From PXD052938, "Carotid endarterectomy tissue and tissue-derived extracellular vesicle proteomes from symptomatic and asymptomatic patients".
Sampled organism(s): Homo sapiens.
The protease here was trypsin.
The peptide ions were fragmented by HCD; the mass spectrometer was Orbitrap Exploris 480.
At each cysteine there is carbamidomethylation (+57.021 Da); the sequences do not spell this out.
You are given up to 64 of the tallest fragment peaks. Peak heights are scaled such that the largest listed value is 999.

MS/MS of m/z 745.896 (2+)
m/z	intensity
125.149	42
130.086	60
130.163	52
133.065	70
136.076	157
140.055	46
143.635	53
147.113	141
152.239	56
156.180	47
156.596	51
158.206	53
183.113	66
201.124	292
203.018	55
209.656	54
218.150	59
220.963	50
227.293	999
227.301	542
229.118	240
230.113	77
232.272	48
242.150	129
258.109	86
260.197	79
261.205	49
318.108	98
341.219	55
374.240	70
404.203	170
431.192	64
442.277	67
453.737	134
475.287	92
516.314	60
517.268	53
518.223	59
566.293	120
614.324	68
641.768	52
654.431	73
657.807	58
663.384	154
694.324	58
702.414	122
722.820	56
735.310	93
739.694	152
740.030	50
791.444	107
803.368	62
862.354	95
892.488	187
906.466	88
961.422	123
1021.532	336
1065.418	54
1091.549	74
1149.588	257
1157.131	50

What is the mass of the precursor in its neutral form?
(m/z − 1.00728) × 2 = 1489.777 Da.

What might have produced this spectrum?
1. EVIQEW[Trp->Kynurenin]NLTNIK - 0.90

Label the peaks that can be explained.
{"130.086": "y_1-NH3", "147.113": "y_1", "201.124": "a_2", "229.118": "b_2", "260.197": "y_2", "341.219": "internal VIQ", "374.240": "y_3", "475.287": "y_4", "566.293": "y_9-H2O^2", "702.414": "y_6", "892.488": "y_7", "1021.532": "y_8", "1149.588": "y_9"}